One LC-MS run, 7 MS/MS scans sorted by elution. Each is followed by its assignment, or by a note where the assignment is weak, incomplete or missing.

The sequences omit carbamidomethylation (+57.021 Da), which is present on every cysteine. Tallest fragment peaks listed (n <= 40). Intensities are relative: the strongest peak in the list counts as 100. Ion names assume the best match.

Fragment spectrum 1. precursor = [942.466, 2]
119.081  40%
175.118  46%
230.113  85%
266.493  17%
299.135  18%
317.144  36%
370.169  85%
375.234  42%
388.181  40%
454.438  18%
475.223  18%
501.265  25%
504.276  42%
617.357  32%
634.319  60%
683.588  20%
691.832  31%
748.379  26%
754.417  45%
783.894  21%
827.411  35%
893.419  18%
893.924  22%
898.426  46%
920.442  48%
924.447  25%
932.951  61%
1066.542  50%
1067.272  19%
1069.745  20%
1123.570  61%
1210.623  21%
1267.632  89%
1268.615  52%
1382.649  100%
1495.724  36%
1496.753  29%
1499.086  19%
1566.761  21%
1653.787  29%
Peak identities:
175.12	y1
230.11	b2
299.14	b3-H2O
317.14	b3
370.17	b4-H2O
375.23	y3
388.18	b4
501.27	b5
504.28	y4
617.36	y5
634.32	y12++
691.83	y13++
748.38	y14++
754.42	y6
783.89	y15++
827.41	y16++
932.95	prec-H2O++
1123.57	y10
1210.62	y11
1267.63	y12
1382.65	y13
Interpretation: TQSAIDGSGPSQHLESIR via the M+1 peak
Match probability: 99%
Other contenders: n/a

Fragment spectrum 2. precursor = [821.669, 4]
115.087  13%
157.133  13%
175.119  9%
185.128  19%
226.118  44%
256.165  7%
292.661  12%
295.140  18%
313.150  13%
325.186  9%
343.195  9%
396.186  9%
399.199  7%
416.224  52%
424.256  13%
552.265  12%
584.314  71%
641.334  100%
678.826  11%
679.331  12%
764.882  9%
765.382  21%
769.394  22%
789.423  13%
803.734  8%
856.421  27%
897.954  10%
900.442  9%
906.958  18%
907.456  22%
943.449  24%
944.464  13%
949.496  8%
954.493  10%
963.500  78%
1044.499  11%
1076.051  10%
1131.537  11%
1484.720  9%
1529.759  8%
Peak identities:
157.13	a2
175.12	y1
185.13	b2
226.12	int(QP)
256.17	b3
292.66	y6++
295.14	int(SQP-H2O)
313.15	int(SQP)
325.19	b4-H2O
343.20	b4
399.20	y4-NH3
416.22	y4
424.26	b5-H2O
584.31	y6
641.33	y7
678.83	y14++
679.33	y14++ 13C
765.38	b15++
769.39	y8
856.42	y9
897.95	b18-H2O++
906.96	b18++
907.46	b18++ 13C
943.45	y10
954.49	b19-H2O++
963.50	b19++
1044.50	y11
1076.05	b21++
1131.54	y12
1529.76	b15
Interpretation: ALASVSGKDEKPMSQPSVLPQSTSSQGPAPSGR via the M+2 peak
Match probability: 90%
Other contenders: n/a

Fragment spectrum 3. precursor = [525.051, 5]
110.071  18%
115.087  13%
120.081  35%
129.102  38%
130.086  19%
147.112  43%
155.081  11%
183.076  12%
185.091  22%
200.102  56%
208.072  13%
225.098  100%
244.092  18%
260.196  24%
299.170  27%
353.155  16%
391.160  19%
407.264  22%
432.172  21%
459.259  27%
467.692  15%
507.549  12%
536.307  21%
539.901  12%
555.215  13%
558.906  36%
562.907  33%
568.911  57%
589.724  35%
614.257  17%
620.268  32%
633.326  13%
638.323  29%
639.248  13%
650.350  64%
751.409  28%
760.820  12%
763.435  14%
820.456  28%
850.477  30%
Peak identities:
110.07	imm H
120.08	imm F
129.10	y1-H2O
130.09	y1-NH3
147.11	y1
155.08	int(PG)
185.09	int(PS)
225.10	b2
244.09	int(NE)
260.20	y2
353.16	b3
391.16	int(NEF)
407.26	y3
432.17	b8++
459.26	y8++
467.69	b9++
507.55	b14+++
536.31	y4
539.90	b15+++
555.22	b5
568.91	b16+++
589.72	b11++
620.27	b18+++
633.33	y5-NH3
650.35	y5
760.82	b14++
763.44	y6
820.46	y7
Interpretation: SHQSN[Deamidated]GNHAEDVKDPSPGLNEFLK
Match probability: 95%
Other contenders: n/a

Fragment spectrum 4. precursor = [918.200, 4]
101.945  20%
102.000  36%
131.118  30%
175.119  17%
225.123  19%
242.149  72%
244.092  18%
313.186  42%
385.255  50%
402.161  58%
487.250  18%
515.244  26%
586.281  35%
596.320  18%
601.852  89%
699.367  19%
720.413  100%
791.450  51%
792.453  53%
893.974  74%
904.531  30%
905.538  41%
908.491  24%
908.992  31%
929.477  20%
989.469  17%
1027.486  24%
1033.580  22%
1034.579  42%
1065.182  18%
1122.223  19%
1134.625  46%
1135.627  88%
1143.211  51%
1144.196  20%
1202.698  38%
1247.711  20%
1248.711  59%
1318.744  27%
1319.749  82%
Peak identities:
175.12	y1
225.12	b2-NH3
242.15	b2
313.19	b3
596.32	y17+++
601.85	y12++
893.97	y17++
1027.49	y29+++
1065.18	y30+++
1143.21	y32+++
1202.70	y12
Interpretation: LQAYIDSM[Oxidation]EDATKEEAAPTEEQPPHVAAGALLTR via the M+1 peak
Match probability: 60%
Other contenders: n/a

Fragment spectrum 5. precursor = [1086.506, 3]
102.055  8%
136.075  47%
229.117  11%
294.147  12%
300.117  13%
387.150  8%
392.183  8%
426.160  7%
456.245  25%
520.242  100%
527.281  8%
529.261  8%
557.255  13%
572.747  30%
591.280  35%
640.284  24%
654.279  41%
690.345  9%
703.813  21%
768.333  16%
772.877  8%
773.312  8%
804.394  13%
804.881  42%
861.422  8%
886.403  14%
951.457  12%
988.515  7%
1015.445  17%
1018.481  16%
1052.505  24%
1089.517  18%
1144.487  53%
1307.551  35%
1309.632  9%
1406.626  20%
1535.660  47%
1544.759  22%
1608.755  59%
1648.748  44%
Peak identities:
102.06	imm E
136.08	imm Y
229.12	int(VE)
294.15	y2
300.12	int(PSD)
387.15	int(PSDS)
392.18	int(EYV)
456.25	y4-CH4SO
520.24	y4
527.28	y5-CH4SO
557.26	int(PSDSGI)
572.75	b10++
591.28	y5
654.28	b11++
690.35	y6
703.81	b12++
768.33	b13++
772.88	y15-CH4SO++
773.31	b7
804.39	y7
804.88	y15++
861.42	y16++
886.40	b8
951.46	y8
1015.45	b9
1052.51	y9
1144.49	b10
1307.55	b11
1309.63	y12
1406.63	b12
1535.66	b13
1544.76	y15-CH4SO
1608.76	y15
1648.75	b14
Interpretation: SGQFSHELEEYVEIPSDSGITFNVAPEM[Oxidation]K via the M+1 peak
Match probability: 98%
Other contenders: n/a

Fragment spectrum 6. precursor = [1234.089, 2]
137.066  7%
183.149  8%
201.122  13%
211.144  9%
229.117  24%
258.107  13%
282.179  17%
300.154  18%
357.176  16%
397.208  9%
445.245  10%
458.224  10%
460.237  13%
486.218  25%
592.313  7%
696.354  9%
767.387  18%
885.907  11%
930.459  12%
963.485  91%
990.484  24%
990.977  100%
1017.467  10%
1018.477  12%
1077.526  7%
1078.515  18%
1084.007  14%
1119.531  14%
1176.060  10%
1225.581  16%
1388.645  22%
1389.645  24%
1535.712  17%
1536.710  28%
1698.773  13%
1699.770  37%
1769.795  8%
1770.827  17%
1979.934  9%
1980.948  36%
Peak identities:
183.15	int(PL-CO)
201.12	a2
211.14	int(PL)
229.12	b2
258.11	int(AGE)
282.18	int(PLA)
300.15	b3
357.18	b4
397.21	int(GEPL)
445.25	int(PLAY)
458.22	a5
460.24	y4
486.22	b5
592.31	int(PLAYF)
696.35	b7
767.39	b8
930.46	b9
963.49	y8
990.48	y16++
990.98	y16++ 13C
1077.53	b10
1078.52	y9
1225.58	y10
1388.65	y11
1389.65	y11 13C
1535.71	y12
1536.71	y12 13C
1698.77	y13
1699.77	y13 13C
1769.80	y14
1979.93	y16
1980.95	y16 13C
Interpretation: DLAGEPLAYFYFDPYSRPSEK via the M+2 peak
Match probability: 99%
Other contenders: n/a

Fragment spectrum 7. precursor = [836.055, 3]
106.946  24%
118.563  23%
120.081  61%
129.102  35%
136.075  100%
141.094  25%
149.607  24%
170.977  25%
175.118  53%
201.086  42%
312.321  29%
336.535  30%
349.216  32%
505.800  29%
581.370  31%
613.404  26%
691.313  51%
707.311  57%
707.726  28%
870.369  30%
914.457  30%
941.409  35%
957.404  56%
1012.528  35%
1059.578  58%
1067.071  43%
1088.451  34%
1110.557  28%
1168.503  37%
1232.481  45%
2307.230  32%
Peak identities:
136.08	imm Y
175.12	y1
201.09	b2
707.31	y6
870.37	y7
957.40	y8
1088.45	y9
1168.50	y11-CH4SO
1232.48	y11
Interpretation: EAVQWGLVAGVYSGMSYGM[Oxidation]QEAR via the M+1 peak
Match probability: 85%
Other contenders: n/a

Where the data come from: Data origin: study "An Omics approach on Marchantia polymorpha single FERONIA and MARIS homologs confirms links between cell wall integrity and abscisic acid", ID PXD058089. Source species: Marchantia polymorpha. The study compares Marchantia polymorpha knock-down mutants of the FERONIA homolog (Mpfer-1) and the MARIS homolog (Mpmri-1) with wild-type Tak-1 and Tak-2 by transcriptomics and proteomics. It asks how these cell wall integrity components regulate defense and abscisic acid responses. The enzyme used for digestion was trypsin. Note that the data were acquired on Q Exactive Plus with HCD fragmentation.